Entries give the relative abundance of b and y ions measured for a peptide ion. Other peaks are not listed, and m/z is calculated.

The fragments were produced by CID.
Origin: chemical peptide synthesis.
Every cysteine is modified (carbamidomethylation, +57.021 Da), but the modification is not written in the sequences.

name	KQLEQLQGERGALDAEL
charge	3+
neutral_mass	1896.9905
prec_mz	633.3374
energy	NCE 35
(250.147,1) b4^2; (257.161,1) b2; (261.145,2) y2
(314.177,1) b5^2; (332.182,1) y3; (370.245,1) b3
(434.748,1) b7^2; (447.209,2) y4; (487.251,1) y9^2
(499.287,1) b4; (527.780,1) b9^2; (560.293,3) y5
(579.791,3) y11^2; (605.831,8) b10^2; (627.346,2) b5
(669.860,8) b12^2; (688.351,1) y7; (700.362,1) y13^2
(726.402,21) b13^2; (740.430,1) b6; (783.915,21) b14^2
(819.434,33) b15^2; (821.426,3) y15^2; (844.452,1) y8
(868.489,1) b7; (883.955,100) b16^2; (925.510,1) b8
(973.495,1) y9; (1030.516,1) y10; (1054.553,1) b9
(1158.575,1) y11

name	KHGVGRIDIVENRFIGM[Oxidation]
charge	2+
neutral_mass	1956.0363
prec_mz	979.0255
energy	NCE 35
(323.183,1) b3; (336.159,1) y3; (422.251,1) b4
(432.246,1) b8^2; (479.272,1) b5; (483.227,1) y4
(491.245,1) y8^2; (538.322,1) b10^2; (602.844,1) b11^2
(605.300,2) y10^2; (635.374,6) b6; (639.328,2) y5
(659.865,1) b12^2; (661.842,1) y11^2; (737.916,11) b13^2
(739.893,1) y12^2; (748.458,5) b7; (753.371,24) y6
(768.404,2) y13^2; (811.450,8) b14^2; (817.938,2) y14^2
(846.448,15) y15^2; (863.485,100) b8; (867.992,7) b15^2
(914.978,8) y16^2; (981.482,1) y8; (1075.637,5) b10
(1094.566,45) y9; (1204.680,53) b11; (1209.593,3) y10
(1318.723,4) b12; (1322.677,3) y11; (1474.824,1) b13
(1478.778,1) y12; (1535.800,1) y13; (1621.892,1) b14
(1634.868,1) y14; (1691.890,1) y15; (1791.998,1) b16
(1828.949,1) y16

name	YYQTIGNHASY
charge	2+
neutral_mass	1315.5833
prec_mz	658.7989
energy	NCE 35
(182.081,1) y1; (269.113,9) y2; (296.130,1) y5^2
(324.640,1) y6^2; (327.134,22) b2; (340.150,2) y3
(381.182,2) y7^2; (431.706,1) y8^2; (455.193,25) b3
(477.209,11) y4; (489.227,3) b8^2; (495.736,18) y9^2
(524.746,6) b9^2; (556.240,19) b4; (568.262,32) b10^2
(577.267,9) y10^2; (591.252,12) y5; (648.274,100) y6
(669.324,19) b5; (726.346,4) b6; (761.358,31) y7
(840.389,2) b7; (862.405,59) y8; (977.448,5) b8
(990.464,39) y9; (1048.485,16) b9; (1135.517,14) b10
(1153.527,2) y10

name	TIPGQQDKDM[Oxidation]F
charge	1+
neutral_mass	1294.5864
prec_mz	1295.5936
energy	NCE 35
(556.244,2) y4; (671.271,4) y5; (799.329,2) y6
(868.452,1) b8; (983.479,6) b9; (984.409,1) y8
(1081.462,100) y9; (1130.515,5) b10; (1194.546,1) y10

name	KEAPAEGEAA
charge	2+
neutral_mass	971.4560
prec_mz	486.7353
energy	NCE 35
(161.092,9) y2; (249.140,1) b5^2; (258.145,5) b2
(290.135,2) y3; (329.182,25) b3; (342.172,3) b7^2
(347.156,7) y4; (406.693,6) b8^2; (426.235,2) b4
(442.211,100) b9^2; (476.199,4) y5; (497.272,4) b5
(547.236,1) y6; (626.314,17) b6; (644.289,23) y7
(683.336,2) b7; (715.326,5) y8; (812.378,29) b8
(844.368,1) y9; (883.416,5) b9

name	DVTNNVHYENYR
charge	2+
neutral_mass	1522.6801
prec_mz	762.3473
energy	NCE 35
(215.103,1) b2; (316.150,2) b3; (338.182,4) y2
(430.193,3) b4; (441.199,3) y6^2; (452.225,15) y3
(472.217,1) b8^2; (544.236,8) b5; (547.754,5) y8^2
(581.268,29) y4; (593.760,1) b10^2; (604.776,8) y9^2
(643.305,16) b6; (655.300,65) y10^2; (675.291,1) b11^2
(704.834,34) y11^2; (744.331,92) y5; (780.363,17) b7
(881.390,100) y6; (943.427,14) b8; (980.458,25) y7
(1072.469,14) b9; (1094.501,13) y8; (1186.512,3) b10
(1208.544,8) y9; (1309.592,4) y10; (1349.576,4) b11

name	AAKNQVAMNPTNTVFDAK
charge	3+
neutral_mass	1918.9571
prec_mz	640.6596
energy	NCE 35
(218.150,12) y2; (257.143,1) b5^2; (271.176,2) b3
(290.160,1) y5^2; (306.677,3) b6^2; (333.177,8) y3
(340.684,1) y6^2; (342.195,8) b7^2; (385.219,5) b4
(397.706,1) y7^2; (407.716,10) b8^2; (448.230,8) y8^2
(464.737,37) b9^2; (480.245,22) y4; (513.263,13) b10^2
(513.278,13) b5; (553.777,62) y10^2; (563.787,8) b11^2
(579.314,13) y5; (612.346,38) b6; (619.298,14) y11^2
(620.809,8) b12^2; (654.816,17) y12^2; (671.333,11) b13^2
(680.361,16) y6; (683.383,39) b7; (704.350,10) y13^2
(720.867,8) b14^2; (768.380,3) y14^2; (794.401,35) b15^2
(794.404,35) y7; (814.424,35) b8; (825.401,7) y15^2
(851.914,35) b16^2; (887.433,9) b17^2; (889.449,9) y16^2
(895.452,20) y8; (924.967,1) y17^2; (928.467,44) b9
(992.505,100) y9; (1025.520,1) b10; (1106.548,22) y10
(1126.567,1) b11; (1237.588,4) y11; (1240.610,1) b12
(1308.625,2) y12

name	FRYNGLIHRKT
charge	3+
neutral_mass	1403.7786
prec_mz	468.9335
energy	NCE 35
(124.584,1) y2^2; (234.124,1) b3^2; (248.160,3) y2
(271.164,28) y4^2; (291.145,1) b4^2; (304.177,3) b2
(319.656,4) b5^2; (327.706,24) y5^2; (376.198,6) b6^2
(384.248,4) y6^2; (404.262,19) y3; (412.759,5) y7^2
(469.780,1) y8^2; (501.269,6) b8^2; (541.320,100) y4
(551.312,9) y9^2; (579.320,11) b9^2; (581.283,4) b4
(629.362,3) y10^2; (638.305,47) b5; (643.367,16) b10^2
(654.405,47) y5; (751.389,68) b6; (767.489,1) y6
(824.510,1) y7; (864.473,15) b7; (938.553,1) y8
(1001.532,1) b8; (1101.616,1) y9

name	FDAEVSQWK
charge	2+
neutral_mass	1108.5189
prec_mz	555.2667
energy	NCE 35
(263.103,43) b2; (274.645,1) y4^2; (324.179,2) y5^2
(333.192,17) y2; (334.140,18) b3; (388.701,2) y6^2
(424.219,5) y7^2; (461.251,12) y3; (463.182,37) b4
(548.283,93) y4; (562.251,8) b5; (647.351,85) y5
(649.283,7) b6; (776.394,42) y6; (777.341,21) b7
(847.431,100) y7; (962.458,10) y8; (963.421,12) b8